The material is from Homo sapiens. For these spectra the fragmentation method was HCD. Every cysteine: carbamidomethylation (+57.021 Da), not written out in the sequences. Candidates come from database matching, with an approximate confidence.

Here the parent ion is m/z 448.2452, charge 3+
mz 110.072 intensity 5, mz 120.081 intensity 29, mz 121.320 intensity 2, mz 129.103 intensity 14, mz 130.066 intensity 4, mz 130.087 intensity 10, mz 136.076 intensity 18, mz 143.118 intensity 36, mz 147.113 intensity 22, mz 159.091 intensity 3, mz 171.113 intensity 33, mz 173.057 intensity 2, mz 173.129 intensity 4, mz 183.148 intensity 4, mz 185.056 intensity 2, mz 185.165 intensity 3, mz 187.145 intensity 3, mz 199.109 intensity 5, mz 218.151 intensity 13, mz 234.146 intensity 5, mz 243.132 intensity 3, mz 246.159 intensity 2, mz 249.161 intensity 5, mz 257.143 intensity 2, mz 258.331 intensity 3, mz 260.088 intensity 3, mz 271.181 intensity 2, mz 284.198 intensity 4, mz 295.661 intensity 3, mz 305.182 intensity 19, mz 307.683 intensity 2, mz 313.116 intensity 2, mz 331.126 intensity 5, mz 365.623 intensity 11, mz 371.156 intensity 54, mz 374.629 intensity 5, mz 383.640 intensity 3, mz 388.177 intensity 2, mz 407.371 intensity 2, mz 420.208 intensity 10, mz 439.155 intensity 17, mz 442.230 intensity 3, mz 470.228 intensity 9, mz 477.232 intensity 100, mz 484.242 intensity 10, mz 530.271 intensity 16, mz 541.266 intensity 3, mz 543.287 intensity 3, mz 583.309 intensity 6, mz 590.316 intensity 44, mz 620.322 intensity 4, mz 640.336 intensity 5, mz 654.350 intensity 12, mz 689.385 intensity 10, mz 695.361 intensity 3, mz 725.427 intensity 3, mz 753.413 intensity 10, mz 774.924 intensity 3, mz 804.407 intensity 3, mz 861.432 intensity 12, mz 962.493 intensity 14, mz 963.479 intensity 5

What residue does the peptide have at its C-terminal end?
K, lysine.

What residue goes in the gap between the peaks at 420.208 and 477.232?
The spacing of 57.024 matches glycine (G), whose residue mass is 57.021.

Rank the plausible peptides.
AVLPTGDVIGDSAK
Confidence in the match: 0.99

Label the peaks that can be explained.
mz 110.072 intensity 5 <?>, mz 120.081 intensity 29 <?>, mz 121.320 intensity 2 <?>, mz 129.103 intensity 14 <y(1)-18>, mz 130.066 intensity 4 <?>, mz 130.087 intensity 10 <y(1)-17>, mz 136.076 intensity 18 <?>, mz 143.118 intensity 36 <a(2)>, mz 147.113 intensity 22 <y(1)>, mz 159.091 intensity 3 <?>, mz 171.113 intensity 33 <b(2)>, mz 173.057 intensity 2 <int GD>, mz 173.129 intensity 4 <?>, mz 183.148 intensity 4 <?>, mz 185.056 intensity 2 <?>, mz 185.165 intensity 3 <?>, mz 187.145 intensity 3 <?>, mz 199.109 intensity 5 <int PT>, mz 218.151 intensity 13 <y(2)>, mz 234.146 intensity 5 <?>, mz 243.132 intensity 3 <?>, mz 246.159 intensity 2 <?>, mz 249.161 intensity 5 <?>, mz 257.143 intensity 2 <?>, mz 258.331 intensity 3 <?>, mz 260.088 intensity 3 <int GDS>, mz 271.181 intensity 2 <?>, mz 284.198 intensity 4 <b(3)>, mz 295.661 intensity 3 <y(6)^2>, mz 305.182 intensity 19 <y(3)>, mz 307.683 intensity 2 <?>, mz 313.116 intensity 2 <?>, mz 331.126 intensity 5 <int GDSA>, mz 365.623 intensity 11 <?>, mz 371.156 intensity 54 <int PTGD>, mz 374.629 intensity 5 <?>, mz 383.640 intensity 3 <?>, mz 388.177 intensity 2 <?>, mz 407.371 intensity 2 <?>, mz 420.208 intensity 10 <y(4)>, mz 439.155 intensity 17 <?>, mz 442.230 intensity 3 <?>, mz 470.228 intensity 9 <int PTGDV>, mz 477.232 intensity 100 <y(5)>, mz 484.242 intensity 10 <?>, mz 530.271 intensity 16 <y(11)^2>, mz 541.266 intensity 3 <?>, mz 543.287 intensity 3 <?>, mz 583.309 intensity 6 <int PTGDVI>, mz 590.316 intensity 44 <y(6)>, mz 620.322 intensity 4 <?>, mz 640.336 intensity 5 <?>, mz 654.350 intensity 12 <b(7)>, mz 689.385 intensity 10 <y(7)>, mz 695.361 intensity 3 <?>, mz 725.427 intensity 3 <?>, mz 753.413 intensity 10 <b(8)>, mz 774.924 intensity 3 <?>, mz 804.407 intensity 3 <y(8)>, mz 861.432 intensity 12 <y(9)>, mz 962.493 intensity 14 <?>, mz 963.479 intensity 5 <?>

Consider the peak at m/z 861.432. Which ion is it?
The annotation at m/z 861.432 is y(9), which stands for the last 9 residues (GDVIGDSAK), charge 1+.

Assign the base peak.
The ion at m/z 477.232 is y(5), corresponding to the last 5 residues (GDSAK), charge 1+.

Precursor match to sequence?
The error is -0.2 ppm, given a calculated m/z of 448.2453.

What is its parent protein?
Alpha-2-macroglobulin (A2M, P01023), residues 544 to 557.